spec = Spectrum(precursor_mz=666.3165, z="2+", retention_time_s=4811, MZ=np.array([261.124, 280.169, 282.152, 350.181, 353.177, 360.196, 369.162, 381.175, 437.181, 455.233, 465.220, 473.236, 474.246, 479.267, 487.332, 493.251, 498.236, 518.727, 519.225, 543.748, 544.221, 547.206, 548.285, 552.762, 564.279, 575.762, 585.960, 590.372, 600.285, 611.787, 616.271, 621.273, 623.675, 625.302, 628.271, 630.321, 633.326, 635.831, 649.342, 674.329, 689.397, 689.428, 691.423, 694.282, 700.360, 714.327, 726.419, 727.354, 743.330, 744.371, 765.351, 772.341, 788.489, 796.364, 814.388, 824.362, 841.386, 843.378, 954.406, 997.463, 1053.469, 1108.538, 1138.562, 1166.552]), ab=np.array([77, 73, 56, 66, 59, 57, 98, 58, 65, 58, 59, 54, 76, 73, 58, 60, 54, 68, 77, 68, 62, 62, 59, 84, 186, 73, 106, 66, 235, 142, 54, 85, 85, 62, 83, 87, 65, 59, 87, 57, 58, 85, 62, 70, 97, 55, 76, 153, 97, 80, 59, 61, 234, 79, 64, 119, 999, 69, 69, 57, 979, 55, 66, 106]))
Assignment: VPYFGYNPDLF
Reliability: 98%
Modified residues: none; Elemental formula: C67H86N12O17; Monoisotopic mass: 1330.6234 Da; Precursor error: -3.7 ppm; Bond coverage: 6 of 10; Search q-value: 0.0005; Protein's organism: Flavobacterium johnsoniae; Measured neutral mass: 1330.618 Da; Order not shown by the fragments: V1-Y3, F4-G5, P8-D9
Labelled peaks: [(360.196, "b3"), (473.236, "y4-H2O"), (564.279, "b5"), (727.354, "b6"), (824.362, "b7-NH3"), (841.386, "b7"), (1053.469, "b9"), (1138.562, "a10"), (1166.552, "b10")]

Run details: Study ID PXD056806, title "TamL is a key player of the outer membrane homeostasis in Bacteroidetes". The sample derives from Flavobacterium johnsoniae. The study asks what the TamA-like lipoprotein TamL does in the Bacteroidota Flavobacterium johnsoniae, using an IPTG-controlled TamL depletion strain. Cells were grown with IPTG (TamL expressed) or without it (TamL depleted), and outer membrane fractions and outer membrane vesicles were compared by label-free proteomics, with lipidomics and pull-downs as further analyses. The sample: medium: CYE medium. The digesting enzyme was trypsin. Note that the instrument was timsTOF Pro.